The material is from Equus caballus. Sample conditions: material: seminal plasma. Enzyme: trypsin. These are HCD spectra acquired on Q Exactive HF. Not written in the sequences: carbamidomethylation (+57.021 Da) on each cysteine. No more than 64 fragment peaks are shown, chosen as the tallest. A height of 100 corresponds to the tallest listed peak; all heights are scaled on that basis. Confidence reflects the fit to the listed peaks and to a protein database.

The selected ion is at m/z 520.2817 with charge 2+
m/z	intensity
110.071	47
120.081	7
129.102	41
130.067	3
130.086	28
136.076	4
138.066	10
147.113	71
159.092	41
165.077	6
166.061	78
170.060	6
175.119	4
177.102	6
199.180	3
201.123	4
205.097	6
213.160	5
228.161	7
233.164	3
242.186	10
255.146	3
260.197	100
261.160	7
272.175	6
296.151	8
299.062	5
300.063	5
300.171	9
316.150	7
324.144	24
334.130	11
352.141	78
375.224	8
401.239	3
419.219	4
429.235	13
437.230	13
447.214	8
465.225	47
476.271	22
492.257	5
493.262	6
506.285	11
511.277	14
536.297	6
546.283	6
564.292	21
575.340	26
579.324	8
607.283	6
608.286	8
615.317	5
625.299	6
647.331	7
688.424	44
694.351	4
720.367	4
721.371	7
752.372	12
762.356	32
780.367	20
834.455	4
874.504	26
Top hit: [Formyl]-HWLVTDIK
Estimated confidence: 0.90
PTMs: formylation on the N-terminus
Elemental formula: C49H74N12O13
Calculated mass: 1038.5498 Da
Explained intensity: 84%
Taxon: Equus caballus
Assigned peaks: {"y2": 260.197, "b1": 166.061, "b2": 352.141, "y1": 147.113, "b3": 465.225, "H immonium": 110.071, "y6": 688.424, "W immonium": 159.092, "y1-H2O": 129.102, "b6-H2O": 762.356, "y1-NH3": 130.086, "y7": 874.504, "y5": 575.340, "a2": 324.144, "y4": 476.271, "b4": 564.292, "b6": 780.367, "p-H2O++": 511.277, "a3": 437.230, "internal-LVTD": 429.235, "a6": 752.372, "b2-H2O": 334.130, "a1": 138.066, "y2-H2O": 242.186, "internal-WL": 300.171, "b3-H2O": 447.214, "y3": 375.224, "b5-H2O": 647.331, "internal-VTD": 316.150, "internal-WL-CO": 272.175, "a4": 536.297, "b4-H2O": 546.283, "internal-LV": 213.160, "internal-VT": 201.123}